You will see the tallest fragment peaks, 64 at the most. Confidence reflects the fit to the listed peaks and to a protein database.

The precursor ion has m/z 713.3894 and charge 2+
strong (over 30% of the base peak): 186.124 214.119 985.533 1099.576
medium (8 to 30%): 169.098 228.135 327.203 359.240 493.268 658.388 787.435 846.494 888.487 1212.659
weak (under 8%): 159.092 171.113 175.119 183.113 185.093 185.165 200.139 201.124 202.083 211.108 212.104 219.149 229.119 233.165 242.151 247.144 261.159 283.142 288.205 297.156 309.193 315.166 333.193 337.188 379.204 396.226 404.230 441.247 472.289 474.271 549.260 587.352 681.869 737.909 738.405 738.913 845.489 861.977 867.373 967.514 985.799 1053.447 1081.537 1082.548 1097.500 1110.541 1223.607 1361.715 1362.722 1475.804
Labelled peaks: 985.533 [y9]; 186.124 [a2]; 214.119 [b2]; 1099.576 [y10]; 1212.659 [y11]; 327.203 [b3]; 493.268 [y9++]; 359.240 [y3]; 658.388 [y6]; 787.435 [y7]; 228.135 [int(LN)]; 888.487 [y8]; 175.119 [y1]; 229.119 [int(LD)]; 474.271 [y4]; 201.124 [int(LD-CO)]; 1082.548 [y10-NH3]; 967.514 [y9-H2O]; 309.193 [b3-H2O]; 200.139 [int(LN-CO)]; 587.352 [y5]; 288.205 [y2]; 212.104 [int(NP)]; 441.247 [b4]
Best candidate: NVLNPTEALDALR
Match confidence: very strong
Not ruled out: none in contention
Formula: C61H104N18O21
Cleavages seen: 11 of 12
Measured neutral mass: 1424.764 Da
Order taken from the database: N1-V2

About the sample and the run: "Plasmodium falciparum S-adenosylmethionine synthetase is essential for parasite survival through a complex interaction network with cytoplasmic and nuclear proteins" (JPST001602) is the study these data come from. Proteolysis was carried out with trypsin. The method of fragmentation was HCD.